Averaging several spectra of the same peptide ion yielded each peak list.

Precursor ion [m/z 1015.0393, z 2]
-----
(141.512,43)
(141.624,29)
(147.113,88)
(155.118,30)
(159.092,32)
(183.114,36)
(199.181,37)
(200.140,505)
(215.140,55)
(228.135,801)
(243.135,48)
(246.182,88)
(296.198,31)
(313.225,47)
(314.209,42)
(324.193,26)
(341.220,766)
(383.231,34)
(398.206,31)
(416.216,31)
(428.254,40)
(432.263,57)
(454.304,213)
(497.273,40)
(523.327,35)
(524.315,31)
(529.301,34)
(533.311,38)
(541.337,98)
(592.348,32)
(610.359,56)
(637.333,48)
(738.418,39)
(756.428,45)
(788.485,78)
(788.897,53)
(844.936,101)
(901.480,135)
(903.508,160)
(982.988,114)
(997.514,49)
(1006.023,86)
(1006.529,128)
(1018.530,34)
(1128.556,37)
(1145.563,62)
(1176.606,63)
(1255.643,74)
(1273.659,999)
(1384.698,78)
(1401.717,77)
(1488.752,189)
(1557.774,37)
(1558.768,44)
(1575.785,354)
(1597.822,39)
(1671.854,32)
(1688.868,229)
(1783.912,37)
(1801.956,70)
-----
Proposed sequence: NIILSSQPGTDDRVTWVK
Assignment confidence: 99%
Other possibilities: none in contention
Mods: none
Calculated mass: 2028.0640 Da
Share of listed intensity explained: 87%
Taxon: Escherichia coli
Fragment matches: 147.113 [y1], 246.182 [y2], 432.263 [y3], 533.311 [y4], 788.485 [y6], 903.508 [y7], 1018.530 [y8], 1176.606 [y10], 1273.659 [y11], 637.333 [y11++], 1401.717 [y12], 1488.752 [y13], 1575.785 [y14], 1688.868 [y15], 844.936 [y15++], 1801.956 [y16], 901.480 [y16++], 228.135 [b2], 341.220 [b3], 454.304 [b4], 541.337 [b5], 756.428 [b7], 1597.822 [b15], 1783.912 [b16], 1255.643 [y11-H2O], 1384.698 [y12-NH3], 1557.774 [y14-H2O], 1558.768 [y14-NH3], 1671.854 [y15-NH3], 324.193 [b3-NH3], 523.327 [b5-H2O], 524.315 [b5-NH3], 610.359 [b6-H2O], 738.418 [b7-H2O], 200.140 [a2], 313.225 [a3], 1006.529 [precursor-NH3++], 296.198 [internal ILS-H2O], 314.209 [internal ILS], 416.216 [internal LSSQ], 159.092 [immonium W]

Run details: Sample species: Escherichia coli. Fragmentation was carried out by HCD.